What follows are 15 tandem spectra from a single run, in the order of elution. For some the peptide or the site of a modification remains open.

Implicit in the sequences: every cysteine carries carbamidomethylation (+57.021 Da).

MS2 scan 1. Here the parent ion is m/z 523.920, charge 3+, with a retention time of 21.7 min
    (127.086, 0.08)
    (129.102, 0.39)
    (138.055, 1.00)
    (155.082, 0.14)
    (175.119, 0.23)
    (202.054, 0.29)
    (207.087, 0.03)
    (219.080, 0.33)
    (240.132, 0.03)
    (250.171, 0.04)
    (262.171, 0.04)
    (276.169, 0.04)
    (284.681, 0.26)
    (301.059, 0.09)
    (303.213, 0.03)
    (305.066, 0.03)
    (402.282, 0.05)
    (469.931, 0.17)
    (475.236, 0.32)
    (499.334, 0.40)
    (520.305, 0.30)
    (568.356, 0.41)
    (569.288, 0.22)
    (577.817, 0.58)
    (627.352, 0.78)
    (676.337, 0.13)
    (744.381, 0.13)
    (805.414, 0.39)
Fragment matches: 175.119 (y1) | 303.213 (y2) | 402.282 (y3) | 499.334 (y4) | 250.171 (y4^2) | 569.288 (y9^2) | 676.337 (y11^2) | 219.080 (b2) | 568.356 (y5-H3PO4) | 284.681 (y5-H3PO4^2) | 520.305 (y9-H3PO4^2) | 577.817 (y10-H3PO4^2) | 627.352 (y11-H3PO4^2) | 155.082 (b2-CH4SO)
Suggested sequence: AM[Oxidation]VDSQQKS[Phospho]PVKR 99%
Modifications: oxidation on M2 and phosphorylation on S9
Formula: C61H109N20O24PS
Precursor neutral mass: 1568.738 Da

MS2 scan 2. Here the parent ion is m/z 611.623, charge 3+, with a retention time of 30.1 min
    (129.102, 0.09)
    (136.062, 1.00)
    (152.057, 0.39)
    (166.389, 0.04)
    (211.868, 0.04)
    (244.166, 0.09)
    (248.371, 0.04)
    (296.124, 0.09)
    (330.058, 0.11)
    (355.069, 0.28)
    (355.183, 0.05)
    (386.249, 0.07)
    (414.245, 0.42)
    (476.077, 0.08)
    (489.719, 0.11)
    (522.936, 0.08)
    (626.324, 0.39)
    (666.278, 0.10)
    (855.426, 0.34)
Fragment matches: 244.166 (y2) | 666.278 (y6) | 489.719 (y9^2) | 414.245 (b4) | 626.324 (b6) | 855.426 (b8) | 129.102 (y1-H2O) | 355.183 (b7-H2O^2) | 386.249 (a4)
Suggested sequence: RGSLPDTQPSQGPST[Phospho]PK 40%; RGSLPDTQPSQGPS[Phospho]TPK 35%; RGSLPDTQPS[Phospho]QGPSTPK 10%
The doubt is over which residue is modified.
Precursor neutral mass: 1831.847 Da

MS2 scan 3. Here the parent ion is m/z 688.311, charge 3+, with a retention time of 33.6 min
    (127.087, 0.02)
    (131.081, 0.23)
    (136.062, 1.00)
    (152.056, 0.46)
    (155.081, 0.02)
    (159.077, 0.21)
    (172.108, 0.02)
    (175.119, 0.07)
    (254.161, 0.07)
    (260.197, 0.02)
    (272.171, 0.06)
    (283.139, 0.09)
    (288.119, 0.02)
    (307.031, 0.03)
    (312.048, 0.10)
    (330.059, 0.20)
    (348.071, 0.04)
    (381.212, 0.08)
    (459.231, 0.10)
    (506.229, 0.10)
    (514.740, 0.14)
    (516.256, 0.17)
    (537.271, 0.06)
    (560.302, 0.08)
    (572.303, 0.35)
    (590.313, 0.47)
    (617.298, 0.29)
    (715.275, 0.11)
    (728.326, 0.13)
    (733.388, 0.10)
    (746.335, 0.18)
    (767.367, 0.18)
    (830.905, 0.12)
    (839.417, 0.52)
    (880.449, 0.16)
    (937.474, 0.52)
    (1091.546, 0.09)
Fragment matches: 175.119 (y1) | 715.275 (y6) | 159.077 (b2) | 288.119 (b3) | 767.367 (b7) | 880.449 (b8) | 937.474 (b9) | 1091.546 (b11) | 459.231 (y4-H3PO4) | 516.256 (y5-H3PO4) | 617.298 (y6-H3PO4) | 746.335 (y7-H3PO4) | 514.740 (y10-H3PO4^2) | 839.417 (y16-H3PO4^2) | 537.271 (b11-H2O^2) | 131.081 (a2) | 127.087 (internal-GP-CO) | 155.081 (internal-GP) | 254.161 (internal-PR) | 283.139 (internal-PGQ)
Suggested sequence: SAEPRPELGPGQETGTNS[Phospho]R 55%; SAEPRPELGPGQETGT[Phospho]NSR 40%
The doubt is over which residue is modified.
Precursor neutral mass: 2061.911 Da

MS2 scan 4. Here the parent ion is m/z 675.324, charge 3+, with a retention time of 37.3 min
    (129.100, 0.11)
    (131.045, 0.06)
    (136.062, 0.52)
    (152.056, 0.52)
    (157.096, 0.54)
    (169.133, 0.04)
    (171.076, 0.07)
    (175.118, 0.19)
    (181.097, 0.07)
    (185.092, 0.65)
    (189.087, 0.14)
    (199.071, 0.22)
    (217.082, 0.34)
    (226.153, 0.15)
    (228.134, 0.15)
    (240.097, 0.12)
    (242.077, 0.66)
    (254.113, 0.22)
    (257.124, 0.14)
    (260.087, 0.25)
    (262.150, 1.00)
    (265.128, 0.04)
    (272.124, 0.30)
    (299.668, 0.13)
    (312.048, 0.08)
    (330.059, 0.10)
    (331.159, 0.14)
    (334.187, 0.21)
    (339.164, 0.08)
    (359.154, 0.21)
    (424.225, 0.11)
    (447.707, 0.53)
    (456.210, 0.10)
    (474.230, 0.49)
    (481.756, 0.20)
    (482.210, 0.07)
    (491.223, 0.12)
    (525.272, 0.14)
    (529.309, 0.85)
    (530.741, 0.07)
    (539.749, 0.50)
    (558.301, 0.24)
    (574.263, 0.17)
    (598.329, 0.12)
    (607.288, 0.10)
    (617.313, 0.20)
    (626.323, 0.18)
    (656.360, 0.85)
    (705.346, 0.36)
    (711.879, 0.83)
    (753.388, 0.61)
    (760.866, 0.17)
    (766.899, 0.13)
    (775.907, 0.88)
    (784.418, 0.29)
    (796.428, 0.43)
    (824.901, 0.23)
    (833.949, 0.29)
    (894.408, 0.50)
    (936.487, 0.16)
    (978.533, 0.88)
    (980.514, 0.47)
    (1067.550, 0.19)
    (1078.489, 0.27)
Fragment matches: 175.118 (y1) | 262.150 (y2) | 199.071 (b2) | 456.210 (b5) | 980.514 (b11-H2O) | 171.076 (a2)
Suggested sequence: [Gln->pyro-Glu]-QSSAVSSALALGPRY[Phospho]PNSR 35%; T[Phospho]HKMNVRSIATSVPSCR 20%
Precursor neutral mass: 2022.950 Da

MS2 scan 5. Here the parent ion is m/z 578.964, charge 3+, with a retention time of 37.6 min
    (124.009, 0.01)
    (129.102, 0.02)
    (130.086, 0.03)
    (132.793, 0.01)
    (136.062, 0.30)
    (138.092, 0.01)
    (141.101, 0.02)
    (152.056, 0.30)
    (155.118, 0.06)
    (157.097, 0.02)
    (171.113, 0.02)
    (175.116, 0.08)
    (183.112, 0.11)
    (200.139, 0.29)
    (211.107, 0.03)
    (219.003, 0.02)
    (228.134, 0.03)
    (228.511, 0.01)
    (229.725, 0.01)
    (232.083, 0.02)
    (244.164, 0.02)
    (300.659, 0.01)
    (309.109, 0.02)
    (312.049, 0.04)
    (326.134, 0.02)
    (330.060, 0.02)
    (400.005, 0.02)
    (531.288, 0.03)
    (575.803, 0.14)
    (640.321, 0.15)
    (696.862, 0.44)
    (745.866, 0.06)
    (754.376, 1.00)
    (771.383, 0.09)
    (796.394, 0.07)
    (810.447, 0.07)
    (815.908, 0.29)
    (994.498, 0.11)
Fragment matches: 175.116 (y1) | 640.321 (y9^2) | 754.376 (y11^2) | 171.113 (b2) | 228.134 (b3) | 810.447 (b8) | 745.866 (y11-NH3^2) | 200.139 (a3)
Suggested sequence: LGGLDTRPHY[Phospho]ITRR 70%; LGGLDTRPHYIT[Phospho]RR 10%; LGGLDT[Phospho]RPHYITRR 5%
The doubt is over which residue is modified.
Precursor neutral mass: 1733.870 Da

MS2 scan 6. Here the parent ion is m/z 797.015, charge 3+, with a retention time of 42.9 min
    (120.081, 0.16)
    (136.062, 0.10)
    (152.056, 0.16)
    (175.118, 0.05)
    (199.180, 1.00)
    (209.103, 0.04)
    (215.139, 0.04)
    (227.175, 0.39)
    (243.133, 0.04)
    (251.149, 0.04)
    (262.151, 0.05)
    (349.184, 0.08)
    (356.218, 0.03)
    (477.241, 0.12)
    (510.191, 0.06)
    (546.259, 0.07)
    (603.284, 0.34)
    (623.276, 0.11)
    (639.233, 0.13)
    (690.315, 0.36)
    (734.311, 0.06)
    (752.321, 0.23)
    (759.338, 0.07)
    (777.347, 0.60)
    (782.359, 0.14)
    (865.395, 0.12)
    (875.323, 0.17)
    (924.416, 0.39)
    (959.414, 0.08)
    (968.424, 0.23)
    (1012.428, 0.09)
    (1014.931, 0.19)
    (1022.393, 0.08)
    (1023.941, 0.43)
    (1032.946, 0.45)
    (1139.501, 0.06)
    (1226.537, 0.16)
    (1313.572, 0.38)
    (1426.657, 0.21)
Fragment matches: 175.118 (y1) | 262.151 (y2) | 349.184 (y3) | 477.241 (y4) | 875.323 (y8) | 1022.393 (y9) | 227.175 (b2) | 356.218 (b3) | 546.259 (y5-H3PO4) | 603.284 (y6-H3PO4) | 690.315 (y7-H3PO4) | 777.347 (y8-H3PO4) | 924.416 (y9-H3PO4) | 1139.501 (y11-H3PO4) | 1226.537 (y12-H3PO4) | 1313.572 (y13-H3PO4) | 1426.657 (y14-H3PO4) | 782.359 (y15-H3PO4^2) | 968.424 (y19-H3PO4^2) | 1032.946 (y20-H3PO4^2) | 199.180 (a2) | 209.103 (internal-AH) | 215.139 (internal-LE-CO) | 243.133 (internal-LE) | 251.149 (internal-HL) | 120.081 (imm(F))
Suggested sequence: LLEGEDAHLSSSQFSSGS[Phospho]QSSR 95%
Modifications: phosphorylation on S18
Formula: C94H150N29O42P
Precursor neutral mass: 2388.023 Da

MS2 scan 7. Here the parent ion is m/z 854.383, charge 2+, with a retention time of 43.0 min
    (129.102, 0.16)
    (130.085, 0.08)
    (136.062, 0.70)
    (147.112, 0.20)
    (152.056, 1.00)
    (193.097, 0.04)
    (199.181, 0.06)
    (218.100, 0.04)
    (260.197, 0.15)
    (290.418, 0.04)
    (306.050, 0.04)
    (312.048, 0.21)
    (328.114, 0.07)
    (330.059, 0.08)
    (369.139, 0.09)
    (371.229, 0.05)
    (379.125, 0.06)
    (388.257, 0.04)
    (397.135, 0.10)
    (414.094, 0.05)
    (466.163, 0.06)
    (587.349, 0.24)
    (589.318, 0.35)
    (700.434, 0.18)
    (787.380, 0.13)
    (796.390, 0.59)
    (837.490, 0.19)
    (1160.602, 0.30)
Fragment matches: 147.112 (y1) | 260.197 (y2) | 388.257 (y3) | 587.349 (y5) | 700.434 (y6) | 837.490 (y7) | 328.114 (b3) | 129.102 (y1-H2O) | 130.085 (y1-NH3) | 371.229 (y3-NH3) | 397.135 (b4-H3PO4)
Suggested sequence: [Gln->pyro-Glu]-QDTS[Phospho]SSTTHLAQQLK 50%; [Gln->pyro-Glu]-QDTSSS[Phospho]TTHLAQQLK 20%; [Gln->pyro-Glu]-QDTSS[Phospho]STTHLAQQLK 15%; [Gln->pyro-Glu]-QDTSSST[Phospho]THLAQQLK 10%
The doubt is over which residue is modified.
Precursor neutral mass: 1706.751 Da

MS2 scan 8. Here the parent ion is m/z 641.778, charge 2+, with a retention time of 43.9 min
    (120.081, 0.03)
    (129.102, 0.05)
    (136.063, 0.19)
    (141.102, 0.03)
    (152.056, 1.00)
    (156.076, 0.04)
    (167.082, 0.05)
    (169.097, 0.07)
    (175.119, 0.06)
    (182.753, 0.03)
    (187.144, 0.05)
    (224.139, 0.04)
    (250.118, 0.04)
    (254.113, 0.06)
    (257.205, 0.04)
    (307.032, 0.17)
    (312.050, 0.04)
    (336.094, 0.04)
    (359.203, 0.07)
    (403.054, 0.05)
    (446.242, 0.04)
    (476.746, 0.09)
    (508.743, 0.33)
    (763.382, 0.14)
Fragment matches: 175.119 (y1) | 359.203 (y3) | 446.242 (y4) | 763.382 (y7) | 169.097 (b2) | 336.094 (b3) | 508.743 (y10-H3PO4^2) | 141.102 (a2)
Suggested sequence: APS[Phospho]PSGLM[Oxidation]SPSR 95%
Modifications: phosphorylation on S3 and oxidation on M8
Formula: C49H84N15O21PS
Precursor neutral mass: 1281.541 Da

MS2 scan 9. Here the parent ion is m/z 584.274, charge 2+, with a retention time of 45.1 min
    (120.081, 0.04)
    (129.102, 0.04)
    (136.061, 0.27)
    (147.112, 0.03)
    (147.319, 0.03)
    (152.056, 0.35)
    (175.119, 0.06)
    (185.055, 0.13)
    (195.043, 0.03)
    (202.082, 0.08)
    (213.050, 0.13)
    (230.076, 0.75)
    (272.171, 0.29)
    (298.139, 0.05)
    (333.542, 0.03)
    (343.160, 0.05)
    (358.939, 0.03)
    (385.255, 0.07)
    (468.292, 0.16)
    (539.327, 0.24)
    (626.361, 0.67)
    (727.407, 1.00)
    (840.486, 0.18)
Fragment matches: 175.119 (y1) | 272.171 (y2) | 385.255 (y3) | 230.076 (b2) | 343.160 (b3) | 468.292 (y4-H3PO4) | 539.327 (y5-H3PO4) | 626.361 (y6-H3PO4) | 727.407 (y7-H3PO4) | 840.486 (y8-H3PO4) | 213.050 (b2-NH3) | 202.082 (a2)
Suggested sequence: DNLTSAT[Phospho]LPR 95%
Modifications: phosphorylation on T7
Formula: C45H79N14O20P
Precursor neutral mass: 1166.533 Da

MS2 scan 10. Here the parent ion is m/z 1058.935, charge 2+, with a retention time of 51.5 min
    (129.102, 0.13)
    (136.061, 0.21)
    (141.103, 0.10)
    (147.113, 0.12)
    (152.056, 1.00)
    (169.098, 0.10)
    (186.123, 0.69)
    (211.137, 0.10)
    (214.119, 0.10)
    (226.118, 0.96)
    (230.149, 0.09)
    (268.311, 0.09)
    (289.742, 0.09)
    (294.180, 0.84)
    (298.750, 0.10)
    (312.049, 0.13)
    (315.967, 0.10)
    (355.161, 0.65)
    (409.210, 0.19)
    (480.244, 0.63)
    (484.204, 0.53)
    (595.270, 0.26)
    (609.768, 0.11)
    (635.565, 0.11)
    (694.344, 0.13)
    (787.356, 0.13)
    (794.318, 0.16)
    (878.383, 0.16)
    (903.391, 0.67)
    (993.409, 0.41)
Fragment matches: 147.113 (y1) | 294.180 (y2) | 409.210 (y3) | 480.244 (y4) | 595.270 (y5) | 694.344 (y6) | 214.119 (b2) | 129.102 (y1-H2O) | 878.383 (y8-H3PO4) | 993.409 (y9-H3PO4) | 903.391 (y16-H3PO4^2) | 186.123 (a2) | 226.118 (internal-PQ) | 355.161 (internal-PQE) | 484.204 (internal-PQEE)
Suggested sequence: NVPQEESLEDS[Phospho]DVDADFK 98%
Modifications: phosphorylation on S11
Formula: C85H130N21O40P
Precursor neutral mass: 2115.855 Da

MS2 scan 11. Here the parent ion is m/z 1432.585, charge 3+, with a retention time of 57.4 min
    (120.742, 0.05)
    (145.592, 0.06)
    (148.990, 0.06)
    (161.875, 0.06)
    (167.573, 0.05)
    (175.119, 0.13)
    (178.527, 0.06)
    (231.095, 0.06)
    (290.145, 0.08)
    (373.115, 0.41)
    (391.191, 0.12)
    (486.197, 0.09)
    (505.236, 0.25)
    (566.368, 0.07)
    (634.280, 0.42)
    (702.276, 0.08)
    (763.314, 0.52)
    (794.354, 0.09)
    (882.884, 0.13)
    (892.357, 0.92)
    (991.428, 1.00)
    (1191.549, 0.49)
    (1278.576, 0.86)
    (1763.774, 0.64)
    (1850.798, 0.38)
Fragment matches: 175.119 (y1) | 290.145 (y2) | 391.191 (y3) | 505.236 (y4) | 634.280 (y5) | 763.314 (y6) | 892.357 (y7) | 991.428 (y8) | 1191.549 (y10) | 1278.576 (y11) | 1763.774 (y15) | 1850.798 (y16) | 231.095 (internal-ET) | 373.115 (internal-PCD) | 486.197 (internal-PCDL)
Suggested sequence: LSSSEETESTQCCPGS[Phospho]PVAQTESPCDLSSIVEEENTDR 30%; LSSS[Phospho]EETESTQCCPGSPVAQTESPCDLSSIVEEENTDR 15%; LSS[Phospho]SEETESTQCCPGSPVAQTESPCDLSSIVEEENTDR 10%; LS[Phospho]SSEETESTQCCPGSPVAQTESPCDLSSIVEEENTDR 10%
The doubt is over which residue is modified.
Precursor neutral mass: 4294.733 Da

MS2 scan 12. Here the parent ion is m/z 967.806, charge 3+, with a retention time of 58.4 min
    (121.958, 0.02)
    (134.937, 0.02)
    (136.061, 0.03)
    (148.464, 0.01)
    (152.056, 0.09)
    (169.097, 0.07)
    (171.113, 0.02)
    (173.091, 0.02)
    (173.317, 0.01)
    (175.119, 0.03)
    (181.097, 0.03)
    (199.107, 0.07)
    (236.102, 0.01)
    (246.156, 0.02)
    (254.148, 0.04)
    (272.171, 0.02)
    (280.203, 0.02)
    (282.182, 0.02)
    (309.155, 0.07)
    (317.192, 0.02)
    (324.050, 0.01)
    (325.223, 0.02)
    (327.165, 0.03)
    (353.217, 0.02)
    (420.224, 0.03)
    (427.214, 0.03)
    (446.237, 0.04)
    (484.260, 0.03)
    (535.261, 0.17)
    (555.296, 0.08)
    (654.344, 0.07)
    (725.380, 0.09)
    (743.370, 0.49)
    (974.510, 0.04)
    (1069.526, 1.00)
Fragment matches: 175.119 (y1) | 246.156 (y2) | 317.192 (y3) | 446.237 (y4) | 743.370 (y7) | 1069.526 (y10) | 535.261 (y10^2) | 173.091 (b2) | 427.214 (y8-H2O^2) | 654.344 (b7-H2O) | 725.380 (b8-H2O) | 169.097 (internal-AP) | 171.113 (internal-PT-CO) | 181.097 (internal-PT-H2O) | 199.107 (internal-PT) | 254.148 (internal-PGV) | 282.182 (internal-IAP) | 309.155 (internal-PTQ-H2O) | 327.165 (internal-PTQ) | 353.217 (internal-PGVV) | 484.260 (internal-PGVVM) | 555.296 (internal-PGVVMA)
Suggested sequence: TAPTSTIAPGVVMASS[Phospho]PALPTQPAEEAAR 45%; TAPTS[Phospho]TIAPGVVMASSPALPTQPAEEAAR 15%; TAPTSTIAPGVVMAS[Phospho]SPALPTQPAEEAAR 10%; TAPTST[Phospho]IAPGVVMASSPALPTQPAEEAAR 10%
The doubt is over which residue is modified.
Precursor neutral mass: 2900.396 Da

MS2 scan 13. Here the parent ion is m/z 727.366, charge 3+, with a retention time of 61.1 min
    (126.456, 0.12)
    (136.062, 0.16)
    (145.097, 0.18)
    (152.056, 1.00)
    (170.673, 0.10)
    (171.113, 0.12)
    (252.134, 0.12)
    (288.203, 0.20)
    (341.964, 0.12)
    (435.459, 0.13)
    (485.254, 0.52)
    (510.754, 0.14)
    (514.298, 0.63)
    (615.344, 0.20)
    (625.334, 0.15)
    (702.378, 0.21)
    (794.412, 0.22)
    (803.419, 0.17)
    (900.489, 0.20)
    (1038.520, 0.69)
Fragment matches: 288.203 (y2) | 514.298 (y4) | 615.344 (y5) | 702.378 (y6) | 803.419 (y7) | 485.254 (y9-H3PO4^2) | 252.134 (b3-H2O) | 145.097 (a2) | 171.113 (internal-LG)
Suggested sequence: TAPTALGITLSSS[Phospho]PTSTPELR 55%; TAPTALGITLS[Phospho]SSPTSTPELR 10%; TAPTALGITLSS[Phospho]SPTSTPELR 10%; T[Phospho]APTALGITLSSSPTSTPELR 5%
The doubt is over which residue is modified.
Precursor neutral mass: 2179.076 Da

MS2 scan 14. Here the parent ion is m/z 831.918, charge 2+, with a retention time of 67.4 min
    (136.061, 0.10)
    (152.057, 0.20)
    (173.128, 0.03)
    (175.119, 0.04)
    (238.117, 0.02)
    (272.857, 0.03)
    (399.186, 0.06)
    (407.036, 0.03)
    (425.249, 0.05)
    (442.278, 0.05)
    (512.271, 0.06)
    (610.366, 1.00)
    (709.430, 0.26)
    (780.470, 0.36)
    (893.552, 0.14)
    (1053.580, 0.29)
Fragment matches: 175.119 (y1) | 442.278 (y4) | 610.366 (y6) | 709.430 (y7) | 780.470 (y8) | 893.552 (y9) | 1053.580 (y10) | 425.249 (y4-NH3) | 399.186 (b4-H3PO4) | 512.271 (b5-H3PO4)
Suggested sequence: S[Phospho]LSELCLAVPAPGIR 50%; SLS[Phospho]ELCLAVPAPGIR 45%
The doubt is over which residue is modified.
Precursor neutral mass: 1661.821 Da

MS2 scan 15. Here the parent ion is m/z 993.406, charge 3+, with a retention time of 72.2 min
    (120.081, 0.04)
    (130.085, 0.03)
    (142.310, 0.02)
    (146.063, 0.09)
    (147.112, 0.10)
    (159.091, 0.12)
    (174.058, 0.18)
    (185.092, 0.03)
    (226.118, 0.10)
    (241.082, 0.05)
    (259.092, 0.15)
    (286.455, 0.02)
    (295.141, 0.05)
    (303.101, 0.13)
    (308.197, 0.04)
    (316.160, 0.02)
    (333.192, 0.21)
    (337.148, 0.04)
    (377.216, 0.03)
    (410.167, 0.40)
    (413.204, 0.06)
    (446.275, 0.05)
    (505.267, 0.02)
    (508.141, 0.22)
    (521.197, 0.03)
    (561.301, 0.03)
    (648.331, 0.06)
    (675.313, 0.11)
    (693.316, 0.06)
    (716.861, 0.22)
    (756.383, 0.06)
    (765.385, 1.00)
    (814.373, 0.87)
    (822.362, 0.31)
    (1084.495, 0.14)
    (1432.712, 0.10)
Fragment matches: 147.112 (y1) | 333.192 (y2) | 446.275 (y3) | 561.301 (y4) | 648.331 (y5) | 814.373 (y13^2) | 174.058 (b1) | 303.101 (b2) | 130.085 (y1-NH3) | 1432.712 (y12-H3PO4) | 716.861 (y12-H3PO4^2) | 765.385 (y13-H3PO4^2) | 146.063 (a1) | 185.092 (internal-PS) | 226.118 (internal-PQ) | 241.082 (internal-EE-H2O) | 259.092 (internal-EE) | 308.197 (internal-PPL) | 413.204 (internal-PSVE) | 508.141 (internal-PQS[Phospho]D) | 120.081 (imm(F)) | 159.091 (imm(W))
Suggested sequence: [Acetyl]-MEEPQS[Phospho]DPSVEPPLSQET[Phospho]FSDLWK 35%; [Acetyl]-MEEPQSDPS[Phospho]VEPPLSQET[Phospho]FSDLWK 25%; [Acetyl]-MEEPQS[Phospho]DPSVEPPLS[Phospho]QETFSDLWK 15%; [Acetyl]-MEEPQSDPS[Phospho]VEPPLS[Phospho]QETFSDLWK 10%
The doubt is over which residue is modified.
Precursor neutral mass: 2977.196 Da

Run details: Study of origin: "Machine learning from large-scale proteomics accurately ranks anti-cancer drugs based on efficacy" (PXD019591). The material is from Homo sapiens. Urea lysis, trypsin digestion, Oasis HLB desalting, TiO2 phosphopeptide enrichment; LC-MS/MS on Dionex UltiMate 3000 with Q Exactive Plus, 60 min gradient, data-dependent HCD acquisition. Proteolytic enzyme: trypsin. The instrument in this experiment was Q Exactive Plus.